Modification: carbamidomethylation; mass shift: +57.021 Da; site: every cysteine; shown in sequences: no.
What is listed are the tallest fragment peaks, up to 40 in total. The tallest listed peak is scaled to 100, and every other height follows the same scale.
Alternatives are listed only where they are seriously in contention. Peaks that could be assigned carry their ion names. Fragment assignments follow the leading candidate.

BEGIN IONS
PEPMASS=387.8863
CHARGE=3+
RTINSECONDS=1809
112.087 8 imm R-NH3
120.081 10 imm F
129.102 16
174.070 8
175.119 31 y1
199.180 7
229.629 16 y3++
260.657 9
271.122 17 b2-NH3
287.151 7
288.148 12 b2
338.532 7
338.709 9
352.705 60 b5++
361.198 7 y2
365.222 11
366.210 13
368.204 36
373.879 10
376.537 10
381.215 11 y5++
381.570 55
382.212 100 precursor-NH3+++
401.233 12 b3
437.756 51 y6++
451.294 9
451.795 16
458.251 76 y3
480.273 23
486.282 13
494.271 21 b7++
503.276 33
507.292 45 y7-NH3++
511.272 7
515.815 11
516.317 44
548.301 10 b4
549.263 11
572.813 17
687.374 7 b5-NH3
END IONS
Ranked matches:
* MRIFRPWR - 99%
PTMs: none | Calculated mass: 1160.6389 Da | Error: -1.6 ppm | Share of listed intensity explained: 56% | Bond coverage: 6 of 7 | Observed mass: 1160.637 Da

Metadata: Experimental condition: run type: standard. Ion dissociation was performed by HCD. Sample: chemically synthesised peptides.